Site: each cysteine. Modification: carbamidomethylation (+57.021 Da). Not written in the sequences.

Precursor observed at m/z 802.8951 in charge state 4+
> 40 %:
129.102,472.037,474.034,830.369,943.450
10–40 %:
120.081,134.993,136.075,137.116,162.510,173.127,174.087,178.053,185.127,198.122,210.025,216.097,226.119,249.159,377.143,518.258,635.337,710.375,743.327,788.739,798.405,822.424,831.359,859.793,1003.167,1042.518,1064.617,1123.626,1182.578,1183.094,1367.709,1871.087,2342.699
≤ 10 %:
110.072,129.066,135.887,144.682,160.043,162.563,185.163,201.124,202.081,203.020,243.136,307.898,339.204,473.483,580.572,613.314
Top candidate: NSDEADLVPAKEAN[Deamidated]VKCPQVVISFYEER - 45% or NSDEADLVPAKEANVKCPQ[Deamidated]VVISFYEER - 25% or NSDEADLVPAKEANVKCPQVVISFYEER picked at isotope +1 - 20%
Protein match: Chromobox protein homolog 1 (CBX1, P83916)
Protein positions: 140-167
Protein's organism: Homo sapiens
Precursor neutral mass: 3207.551 Da
What each peak is (first sequence):
y6: 830.369
y7: 943.450
a2: 174.087
y20^2: 1183.094
y5: 743.327
y10^2: 635.337
immonium Y: 136.075
immonium F: 120.081
y26^3: 1003.167
p-H2O^4: 798.405
y8: 1042.518
y22^3: 859.793
b2: 202.081

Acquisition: The sample analysed here came from Homo sapiens. Conditions of this sample: material: UPS1 protein standard spike-in; dose: 100 fmol UPS1; method: Q Exactive shotgun LC-MS/MS. Digestion protease: trypsin. Fragmentation was carried out by HCD.